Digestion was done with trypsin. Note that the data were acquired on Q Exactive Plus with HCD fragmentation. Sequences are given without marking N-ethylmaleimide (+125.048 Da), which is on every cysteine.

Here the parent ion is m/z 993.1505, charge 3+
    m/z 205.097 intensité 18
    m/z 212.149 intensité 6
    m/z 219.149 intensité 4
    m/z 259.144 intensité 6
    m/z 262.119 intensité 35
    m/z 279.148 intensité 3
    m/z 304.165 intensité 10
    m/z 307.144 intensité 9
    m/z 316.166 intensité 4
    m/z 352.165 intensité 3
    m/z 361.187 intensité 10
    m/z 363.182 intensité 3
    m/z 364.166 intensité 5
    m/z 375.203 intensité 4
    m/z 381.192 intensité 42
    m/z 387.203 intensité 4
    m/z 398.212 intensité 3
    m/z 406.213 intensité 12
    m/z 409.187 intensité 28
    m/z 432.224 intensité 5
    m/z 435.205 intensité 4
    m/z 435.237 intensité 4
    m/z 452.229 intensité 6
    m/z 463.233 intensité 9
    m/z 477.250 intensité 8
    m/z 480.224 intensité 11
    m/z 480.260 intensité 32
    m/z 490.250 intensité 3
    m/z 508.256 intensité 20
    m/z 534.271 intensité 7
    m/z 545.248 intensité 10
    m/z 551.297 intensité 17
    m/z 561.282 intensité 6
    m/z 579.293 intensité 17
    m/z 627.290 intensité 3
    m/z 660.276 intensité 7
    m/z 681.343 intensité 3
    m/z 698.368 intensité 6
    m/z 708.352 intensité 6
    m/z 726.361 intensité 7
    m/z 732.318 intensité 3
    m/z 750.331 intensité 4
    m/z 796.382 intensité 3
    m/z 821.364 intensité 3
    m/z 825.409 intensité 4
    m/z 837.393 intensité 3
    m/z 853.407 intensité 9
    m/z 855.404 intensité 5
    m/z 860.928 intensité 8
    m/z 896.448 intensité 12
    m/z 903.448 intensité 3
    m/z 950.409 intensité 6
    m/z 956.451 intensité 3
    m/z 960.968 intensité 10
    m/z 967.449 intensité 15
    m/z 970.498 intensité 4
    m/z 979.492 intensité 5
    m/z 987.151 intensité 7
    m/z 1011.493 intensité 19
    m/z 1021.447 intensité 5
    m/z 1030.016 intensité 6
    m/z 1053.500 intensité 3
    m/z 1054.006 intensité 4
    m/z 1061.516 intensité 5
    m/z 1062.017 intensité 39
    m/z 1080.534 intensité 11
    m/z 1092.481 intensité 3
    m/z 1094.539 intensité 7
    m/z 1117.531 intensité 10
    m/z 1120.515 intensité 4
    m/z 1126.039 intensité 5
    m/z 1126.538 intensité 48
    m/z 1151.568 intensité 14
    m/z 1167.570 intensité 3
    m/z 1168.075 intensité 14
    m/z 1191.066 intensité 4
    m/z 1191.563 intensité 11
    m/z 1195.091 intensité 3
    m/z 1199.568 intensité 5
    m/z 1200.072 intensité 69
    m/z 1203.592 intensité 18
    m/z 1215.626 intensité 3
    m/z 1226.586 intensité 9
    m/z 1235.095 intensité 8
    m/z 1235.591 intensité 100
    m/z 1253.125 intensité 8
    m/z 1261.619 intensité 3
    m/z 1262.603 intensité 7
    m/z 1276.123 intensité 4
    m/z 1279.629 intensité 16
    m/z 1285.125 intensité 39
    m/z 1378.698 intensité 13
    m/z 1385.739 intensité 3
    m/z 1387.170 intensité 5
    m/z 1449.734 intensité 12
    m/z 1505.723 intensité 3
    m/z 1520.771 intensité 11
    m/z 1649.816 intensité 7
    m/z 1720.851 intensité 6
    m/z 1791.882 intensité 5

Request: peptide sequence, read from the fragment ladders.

For precursor m/z 993.1505 and charge 3+: neutral mass 2976.430 Da.

The y-ion series, read from the C-terminus, with a start of 19.018 (water plus a proton):
y? 212.149: +193.131 = a gap, left open
y? 398.212: +186.063 = tentatively W, or A + D, or E + G, order unknown
y? 545.248: +147.036 = M(+15.99)
y? 660.276: +115.028 = D
y? 796.382: +136.106 = K(+8.01)
y? 853.407: +57.025 = G
y? 967.449: +114.042 = N
y? 1080.534: +113.085 = L/I
y? 1151.568: +71.034 = A
y? 1279.629: +128.061 = Q
y? 1378.698: +99.069 = V
y? 1449.734: +71.036 = A
y? 1520.771: +71.037 = A
y? 1649.816: +129.045 = E
y? 1720.851: +71.035 = A
y? 1791.882: +71.031 = A
Remaining mass between the last y ion and MH+: 1185.55 = a gap, left open

The b ladder begins at 1.007 (a proton) and is read from the N-terminus:
b2 205.097: +204.090 = tentatively F + G, order unknown
b3 262.119: +57.022 = G
b4 409.187: +147.068 = F
b5 508.256: +99.069 = V
b6 579.293: +71.037 = A
b7 726.361: +147.068 = F
b8 855.404: +129.043 = E
b9 956.451: +101.047 = T

From b 956.451, y 1791.882 and the neutral mass: 230.11 = tentatively M + V, order unknown

From these steps alone: [204.090 Da]GFVAFET[230.11 Da]AAEAAVQALNGK[Label:13C(6)15N(2)]DM[Oxidation][186.063 Da][193.131 Da]. L stands for leucine or isoleucine, which have the same mass.

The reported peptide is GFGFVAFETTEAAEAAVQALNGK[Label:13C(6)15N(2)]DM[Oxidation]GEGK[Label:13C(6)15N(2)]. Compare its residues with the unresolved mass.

- GF: calculated 204.090, observed 204.090
- TE: calculated 230.090, observed 230.11
- GE: calculated 186.064, observed 186.063
- GK[Label:13C(6)15N(2)]: calculated 193.131, observed 193.131
Total: 2976.415 Da calculated, 2976.430 Da from the precursor.

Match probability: 99%
Matched peaks:
  212.149 y2
  398.212 y4
  545.248 y5
  660.276 y6
  796.382 y7
  853.407 y8
  967.449 y9
  1080.534 y10
  1151.568 y11
  1279.629 y12
  1378.698 y13
  1449.734 y14
  1520.771 y15
  1649.816 y16
  825.409 y16^2+
  1720.851 y17
  860.928 y17^2+
  1791.882 y18
  896.448 y18^2+
  960.968 y19^2+
  1011.493 y20^2+
  1062.017 y21^2+
  1126.538 y22^2+
  1200.072 y23^2+
  1235.591 y24^2+
  1285.125 y25^2+
  1387.170 y27^2+
  205.097 b2
  262.119 b3
  409.187 b4
  508.256 b5
  579.293 b6
  726.361 b7
  855.404 b8
  956.451 b9
  903.448 y9-CH4SO
  1215.626 y12-CH4SO
  1261.619 y12-H2O
  1262.603 y12-NH3
  681.343 y13-NH3^2+
  1385.739 y14-CH4SO
  979.492 y20-CH4SO^2+
  1030.016 y21-CH4SO^2+
  1053.500 y21-NH3^2+
  1094.539 y22-CH4SO^2+
  1117.531 y22-H2O^2+
  1168.075 y23-CH4SO^2+
  1191.066 y23-H2O^2+
  1191.563 y23-NH3^2+
  1203.592 y24-CH4SO^2+
  1226.586 y24-H2O^2+
  1253.125 y25-CH4SO^2+
  1276.123 y25-H2O^2+
  490.250 b5-H2O
  561.282 b6-H2O
  708.352 b7-H2O
  837.393 b8-H2O
  381.192 a4
  480.260 a5
  551.297 a6
  698.368 a7
  987.151 precursor-H2O^3+
  304.165 internal GFV
  352.165 internal FGF
  375.203 internal GFVA
  1054.006 y21-NH3^2+ 13C